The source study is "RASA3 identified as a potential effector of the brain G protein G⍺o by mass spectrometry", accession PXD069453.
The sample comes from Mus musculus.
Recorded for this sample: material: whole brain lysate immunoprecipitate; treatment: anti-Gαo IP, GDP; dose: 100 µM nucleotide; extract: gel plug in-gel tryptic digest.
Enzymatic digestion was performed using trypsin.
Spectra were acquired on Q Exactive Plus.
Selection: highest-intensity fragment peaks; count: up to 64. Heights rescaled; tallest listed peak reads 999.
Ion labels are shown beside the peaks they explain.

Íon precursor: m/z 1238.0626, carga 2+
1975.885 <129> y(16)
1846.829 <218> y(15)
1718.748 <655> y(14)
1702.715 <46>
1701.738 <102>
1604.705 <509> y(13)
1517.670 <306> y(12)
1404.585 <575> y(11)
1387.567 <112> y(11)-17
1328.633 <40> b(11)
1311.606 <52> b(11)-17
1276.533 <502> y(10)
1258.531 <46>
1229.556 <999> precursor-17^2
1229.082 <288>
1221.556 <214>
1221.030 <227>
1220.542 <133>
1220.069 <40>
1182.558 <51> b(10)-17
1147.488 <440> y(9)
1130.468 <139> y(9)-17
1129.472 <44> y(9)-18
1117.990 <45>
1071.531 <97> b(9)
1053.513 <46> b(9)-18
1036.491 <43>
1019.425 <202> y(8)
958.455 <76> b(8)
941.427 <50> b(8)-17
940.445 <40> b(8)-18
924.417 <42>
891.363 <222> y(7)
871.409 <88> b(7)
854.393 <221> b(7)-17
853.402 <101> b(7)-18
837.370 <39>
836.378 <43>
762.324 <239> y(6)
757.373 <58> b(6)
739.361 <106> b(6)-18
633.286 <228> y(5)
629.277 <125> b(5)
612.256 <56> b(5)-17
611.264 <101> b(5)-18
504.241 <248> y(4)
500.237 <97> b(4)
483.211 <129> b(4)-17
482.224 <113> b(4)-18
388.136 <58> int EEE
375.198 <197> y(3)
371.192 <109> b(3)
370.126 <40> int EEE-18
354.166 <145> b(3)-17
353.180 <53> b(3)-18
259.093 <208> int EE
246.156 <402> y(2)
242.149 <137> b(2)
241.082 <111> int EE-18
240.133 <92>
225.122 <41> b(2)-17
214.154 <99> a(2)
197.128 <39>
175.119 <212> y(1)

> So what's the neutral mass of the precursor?
Using (m/z − 1.00728) × 2, the mass is 2474.111 Da.

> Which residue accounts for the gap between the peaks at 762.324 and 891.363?
Peak-to-peak difference 129.039; matches glutamate (E), residue mass 129.043.

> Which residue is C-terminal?
That is arginine (R).

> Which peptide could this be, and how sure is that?
QLEEEKNSLQEQQEEEEEAR
Probability correct: 0.99

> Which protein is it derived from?
Myosin-10 (Myh10, Q61879), residues 1340 to 1359.